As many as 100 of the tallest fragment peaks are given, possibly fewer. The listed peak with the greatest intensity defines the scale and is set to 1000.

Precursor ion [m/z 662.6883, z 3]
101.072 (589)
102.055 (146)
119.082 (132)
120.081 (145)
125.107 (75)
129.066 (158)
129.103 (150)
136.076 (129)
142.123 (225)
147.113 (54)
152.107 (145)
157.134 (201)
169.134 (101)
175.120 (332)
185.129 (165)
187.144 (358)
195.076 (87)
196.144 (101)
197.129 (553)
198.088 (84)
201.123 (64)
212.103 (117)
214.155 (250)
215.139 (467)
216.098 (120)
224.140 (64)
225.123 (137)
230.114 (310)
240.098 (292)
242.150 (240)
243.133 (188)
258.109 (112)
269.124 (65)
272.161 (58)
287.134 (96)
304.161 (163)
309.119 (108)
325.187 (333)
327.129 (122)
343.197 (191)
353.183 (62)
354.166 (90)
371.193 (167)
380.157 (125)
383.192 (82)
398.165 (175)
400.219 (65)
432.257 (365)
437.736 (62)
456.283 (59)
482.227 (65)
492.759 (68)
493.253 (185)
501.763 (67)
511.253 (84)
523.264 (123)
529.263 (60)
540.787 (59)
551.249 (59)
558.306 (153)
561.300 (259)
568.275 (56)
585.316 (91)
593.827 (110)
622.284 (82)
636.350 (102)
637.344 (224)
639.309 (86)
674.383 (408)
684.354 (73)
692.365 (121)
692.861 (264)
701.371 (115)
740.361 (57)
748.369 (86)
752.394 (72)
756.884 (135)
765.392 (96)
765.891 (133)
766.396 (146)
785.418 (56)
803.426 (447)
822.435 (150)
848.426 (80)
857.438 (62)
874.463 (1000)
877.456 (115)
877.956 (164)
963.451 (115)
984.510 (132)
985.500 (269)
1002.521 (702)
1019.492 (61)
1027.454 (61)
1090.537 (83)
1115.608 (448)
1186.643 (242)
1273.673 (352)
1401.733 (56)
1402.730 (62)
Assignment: LTQLEQSALQAELEKER
Certainty: secure, 99%
Other contenders: n/a
Modifications: none | Elemental formula: C84H144N24O31 | Mass error: +0.1 ppm | Explained intensity: 76% | Source protein: Centriolin (CNTRL, Q7Z7A1) | Location: 732-748 | Protein's organism: Homo sapiens | Order taken from the database: L1-T2
Assignments:
101.072,Imm-Q
102.055,Imm-E
157.134,internal AL-CO
175.120,y1
185.129,internal AL
187.144,a2
197.129,b2-H2O
198.088,internal QS-H2O
212.103,internal TQ-H2O
214.155,internal QL-CO
215.139,b2
216.098,internal QS
225.123,internal LE-H2O
230.114,internal TQ
240.098,internal EQ-H2O
242.150,internal QL
243.133,internal LE
258.109,internal EQ
272.161,internal SAL
287.134,y2-NH3
304.161,y2
325.187,b3-H2O
343.197,b3
353.183,internal QLE-H2O
371.193,internal QLE
400.219,internal QSAL
432.257,y3
437.736,y7(2+)
456.283,b4
492.759,y8-H2O(2+)
493.253,y8-NH3(2+)
501.763,y8(2+)
558.306,y9(2+)
561.300,y4
593.827,y10(2+)
637.344,y11(2+)
674.383,y5
692.365,y12-H2O(2+)
692.861,y12-NH3(2+)
701.371,y12(2+)
756.884,y13-H2O(2+)
765.891,y13(2+)
766.396,y13(2+) iso1
785.418,y6-H2O
803.426,y6
822.435,y14(2+)
857.438,y7-NH3
874.463,y7
877.456,y15-H2O(2+)
877.956,y15-NH3(2+)
984.510,y8-H2O
985.500,y8-NH3
1002.521,y8
1115.608,y9
1186.643,y10
1273.673,y11
1401.733,y12
1402.730,y12 iso1

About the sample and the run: The origin of the sample is Homo sapiens. The sample: material: purified centrosomes; extract: centrosome fraction; method: nanoLC-MS/MS, Q Exactive. The peptides result from digestion with trypsin. The spectra were recorded with HCD fragmentation.